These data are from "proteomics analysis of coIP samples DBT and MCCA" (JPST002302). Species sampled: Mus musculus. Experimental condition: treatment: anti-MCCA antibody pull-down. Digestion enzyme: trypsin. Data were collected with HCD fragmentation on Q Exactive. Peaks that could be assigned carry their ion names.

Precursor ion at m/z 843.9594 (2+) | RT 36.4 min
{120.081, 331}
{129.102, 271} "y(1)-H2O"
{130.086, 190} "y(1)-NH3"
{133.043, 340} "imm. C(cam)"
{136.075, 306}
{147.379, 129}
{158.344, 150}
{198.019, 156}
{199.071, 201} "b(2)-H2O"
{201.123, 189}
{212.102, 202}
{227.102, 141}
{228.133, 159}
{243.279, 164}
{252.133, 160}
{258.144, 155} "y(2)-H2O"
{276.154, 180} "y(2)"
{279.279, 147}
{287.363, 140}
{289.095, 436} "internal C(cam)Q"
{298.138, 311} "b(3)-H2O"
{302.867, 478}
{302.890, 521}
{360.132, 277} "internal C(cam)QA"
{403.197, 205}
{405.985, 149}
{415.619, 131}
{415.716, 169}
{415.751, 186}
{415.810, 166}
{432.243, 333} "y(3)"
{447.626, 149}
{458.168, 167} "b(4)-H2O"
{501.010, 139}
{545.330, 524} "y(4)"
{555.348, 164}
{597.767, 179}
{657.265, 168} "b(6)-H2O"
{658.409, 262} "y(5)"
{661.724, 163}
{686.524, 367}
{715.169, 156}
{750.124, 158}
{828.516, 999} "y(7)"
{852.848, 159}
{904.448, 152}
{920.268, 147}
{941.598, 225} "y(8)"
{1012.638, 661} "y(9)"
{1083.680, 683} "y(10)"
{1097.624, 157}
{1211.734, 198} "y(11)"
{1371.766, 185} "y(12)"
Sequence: ESVC(cam)QAALGLILK(fo)EK
Confidence: fairly high, 90%
Modifications: carbamidomethylation on C4 and formylation on K13
Formula: C73H127N19O24S
Bonds covered: 10 of 14
Species: Mus musculus